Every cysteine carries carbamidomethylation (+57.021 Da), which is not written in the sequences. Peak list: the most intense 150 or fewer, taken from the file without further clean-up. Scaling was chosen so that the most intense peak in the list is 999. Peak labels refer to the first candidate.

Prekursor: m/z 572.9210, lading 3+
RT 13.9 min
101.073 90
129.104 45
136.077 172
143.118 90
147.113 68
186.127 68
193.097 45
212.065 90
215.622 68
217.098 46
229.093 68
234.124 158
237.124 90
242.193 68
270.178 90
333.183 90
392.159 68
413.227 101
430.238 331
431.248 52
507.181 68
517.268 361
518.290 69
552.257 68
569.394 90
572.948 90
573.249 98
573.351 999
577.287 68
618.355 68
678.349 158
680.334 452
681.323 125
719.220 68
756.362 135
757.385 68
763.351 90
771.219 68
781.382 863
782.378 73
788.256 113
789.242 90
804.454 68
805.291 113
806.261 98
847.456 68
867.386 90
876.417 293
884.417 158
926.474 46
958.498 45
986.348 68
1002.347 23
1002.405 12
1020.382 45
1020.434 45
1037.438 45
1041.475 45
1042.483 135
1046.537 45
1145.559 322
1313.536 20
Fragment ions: 781.382 [y7], 680.334 [y6], 517.268 [y5], 430.238 [y4], 136.077 [Imm-Y], 806.261 [b7-NH3], 212.065 [b2-NH3], 333.183 [y3], 782.378 [y7 isotope], 392.159 [b3], 719.220 [b6-NH3], 215.622 [y4(2+)], 229.093 [b2], 507.181 [b4], 1020.382 [b9-NH3], 1037.438 [b9]
First choice: NNYDNDSITYSPTGR
Certainty: high, 99%
Monoisotopic mass: 1715.7387 Da; Bonds covered: 8 of 14; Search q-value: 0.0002; Order taken from the database: N5-I8, T13-R15

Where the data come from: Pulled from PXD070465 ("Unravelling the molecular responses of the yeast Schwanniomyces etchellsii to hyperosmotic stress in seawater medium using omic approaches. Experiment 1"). Recorded for this sample: organism: Schwanniomyces etchellsii; strain: CECT 11406; material: yeast cells. The sample was digested using trypsin. Spectra were acquired on TripleTOF 6600+.